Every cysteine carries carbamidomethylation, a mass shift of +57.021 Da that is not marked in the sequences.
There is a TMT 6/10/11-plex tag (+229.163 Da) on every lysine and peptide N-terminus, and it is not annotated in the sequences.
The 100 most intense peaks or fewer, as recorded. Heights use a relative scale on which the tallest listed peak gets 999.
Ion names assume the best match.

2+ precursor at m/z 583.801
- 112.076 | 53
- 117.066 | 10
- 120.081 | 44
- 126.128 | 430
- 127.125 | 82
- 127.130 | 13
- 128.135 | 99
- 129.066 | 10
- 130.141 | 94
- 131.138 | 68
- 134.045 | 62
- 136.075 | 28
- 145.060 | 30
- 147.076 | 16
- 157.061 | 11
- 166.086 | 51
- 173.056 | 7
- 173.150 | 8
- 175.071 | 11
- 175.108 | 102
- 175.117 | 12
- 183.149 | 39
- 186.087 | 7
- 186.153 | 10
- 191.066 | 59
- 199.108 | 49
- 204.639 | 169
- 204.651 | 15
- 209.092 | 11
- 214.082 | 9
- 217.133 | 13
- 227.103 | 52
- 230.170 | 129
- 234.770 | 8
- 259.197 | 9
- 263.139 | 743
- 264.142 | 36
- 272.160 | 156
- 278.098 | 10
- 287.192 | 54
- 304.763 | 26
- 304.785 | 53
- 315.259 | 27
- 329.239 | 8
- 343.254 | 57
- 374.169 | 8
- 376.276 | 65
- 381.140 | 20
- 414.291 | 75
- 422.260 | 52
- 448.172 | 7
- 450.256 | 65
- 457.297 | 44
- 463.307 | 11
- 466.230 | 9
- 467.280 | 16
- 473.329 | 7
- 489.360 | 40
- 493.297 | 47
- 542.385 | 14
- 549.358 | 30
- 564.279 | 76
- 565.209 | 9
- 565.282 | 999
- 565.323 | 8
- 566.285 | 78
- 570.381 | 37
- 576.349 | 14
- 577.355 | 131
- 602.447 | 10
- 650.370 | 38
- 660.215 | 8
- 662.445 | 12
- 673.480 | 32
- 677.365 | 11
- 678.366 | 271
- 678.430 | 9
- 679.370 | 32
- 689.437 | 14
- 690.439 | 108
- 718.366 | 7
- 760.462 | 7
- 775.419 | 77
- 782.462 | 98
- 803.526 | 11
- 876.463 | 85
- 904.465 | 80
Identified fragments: 120.081 = imm(F), 126.128 = reporter, 127.125 = reporter, 127.130 = reporter, 128.135 = reporter, 130.141 = reporter, 131.138 = reporter, 136.075 = imm(Y), 166.086 = y1, 199.108 = int PE-CO, 209.092 = int PE-H2O, 227.103 = int PE, 230.170 = whole tag, 259.197 = a1, 263.139 = y2, 264.142 = y2 13C, 287.192 = b1, 374.169 = y3-H2O, 422.260 = a2, 450.256 = b2, 565.282 = b3, 566.285 = b3 13C, 650.370 = a4, 678.366 = b4, 679.370 = b4 13C, 775.419 = b5, 876.463 = a6, 904.465 = b6
Ranking:
- GYDIPEPF (confidence 99%)
Formula: C53[13C]4H80N9[15N]O16; Calculated mass: 1165.5858 Da; Intensity explained: 66%; Bonds covered: 7 of 7; Source protein: Myohemerythrin (A0A411F675); Position in protein: 2-9; Neutral mass: 1165.587 Da; Peptide ends: one end was not made by the enzyme; Stretches of unproven order: none

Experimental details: Taxonomy: Platynereis dumerilii. The study profiles head proteomes of the marine annelid Platynereis dumerilii across sex, sexual maturation stage (immature, premature, mature) and circalunar phase (new moon versus free-running full moon), alongside transcriptomes from the same samples. A second TMT set compared immature animals at new moon and free-running full moon to confirm the strong lunar regulation of proteins. The sample: material: head; time: immature; mixed in run: new moon and free-running full moon, immature heads. The sample was digested using trypsin. Instrument: Q Exactive (fragmentation by HCD).